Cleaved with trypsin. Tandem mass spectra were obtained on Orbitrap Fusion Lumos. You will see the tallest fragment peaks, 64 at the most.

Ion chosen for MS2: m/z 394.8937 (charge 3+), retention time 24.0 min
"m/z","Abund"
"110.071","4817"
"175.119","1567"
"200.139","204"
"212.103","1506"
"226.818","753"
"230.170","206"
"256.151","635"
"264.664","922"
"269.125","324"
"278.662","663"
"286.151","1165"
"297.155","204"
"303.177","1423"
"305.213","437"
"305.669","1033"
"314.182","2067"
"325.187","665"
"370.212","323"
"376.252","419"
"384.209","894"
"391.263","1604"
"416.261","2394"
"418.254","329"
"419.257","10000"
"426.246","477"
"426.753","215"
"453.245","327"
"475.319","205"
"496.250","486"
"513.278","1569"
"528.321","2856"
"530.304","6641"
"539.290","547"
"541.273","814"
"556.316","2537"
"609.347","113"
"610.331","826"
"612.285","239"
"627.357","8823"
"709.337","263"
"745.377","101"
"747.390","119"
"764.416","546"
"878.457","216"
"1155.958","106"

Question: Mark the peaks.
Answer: Imm-H (110.07) | y1 (175.12) | int. PN (212.10) | b2^2+ (278.66) | y2-17 (286.15) | y2 (303.18) | tag ion (305.21) | y5-17^2+ (305.67) | y5^2+ (314.18) | int. PNI (325.19) | b4^2+ (384.21) | a1 (391.26) | y3 (416.26) | b1 (419.26) | int. PNIQ (453.25) | y4-17 (513.28) | a2 (528.32) | y4 (530.30) | b2-17 (539.29) | b2 (556.32) | y5-17 (610.33) | y5 (627.36) | y6-17 (747.39) | y6 (764.42)

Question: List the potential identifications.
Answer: (tmtpro)-NHPNIQR
Confidence in the match: 99%